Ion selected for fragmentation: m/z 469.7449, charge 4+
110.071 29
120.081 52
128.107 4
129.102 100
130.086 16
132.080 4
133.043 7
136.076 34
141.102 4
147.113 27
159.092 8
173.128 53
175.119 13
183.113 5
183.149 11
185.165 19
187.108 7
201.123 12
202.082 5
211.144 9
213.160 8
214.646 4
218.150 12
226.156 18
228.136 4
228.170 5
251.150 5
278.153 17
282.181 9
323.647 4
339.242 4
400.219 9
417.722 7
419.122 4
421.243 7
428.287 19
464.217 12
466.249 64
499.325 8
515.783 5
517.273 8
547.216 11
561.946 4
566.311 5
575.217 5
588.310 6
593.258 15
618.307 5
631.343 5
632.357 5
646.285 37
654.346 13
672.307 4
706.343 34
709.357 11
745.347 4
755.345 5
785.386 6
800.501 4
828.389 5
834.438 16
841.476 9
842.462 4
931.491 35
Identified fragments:
mz,ion
129.102,y1-18
130.086,y1-17
147.113,y1
211.144,b2-17
228.170,b2
278.153,y2
323.647,b6(2+)
339.242,int. PKI
400.219,b4
417.722,y7(2+)
419.122,int. GDMD
464.217,y4
466.249,y8(2+)
515.783,y9(2+)
566.311,y10(2+)
593.258,y5
646.285,b6
654.346,int. PKIEGE
706.343,y6
745.347,b7
828.389,b8-18
834.438,y7
931.491,y8
Sequence: VKGDMDVTVPKIEGEMK
Match probability: 99%
Other contenders: none found
Mods: none
Intensity explained: 50%

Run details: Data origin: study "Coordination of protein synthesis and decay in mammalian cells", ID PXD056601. Sample organism: Mus musculus. Enzyme used for proteolysis: trypsin. Spectra from Orbitrap Exploris 480, fragmentation method HCD.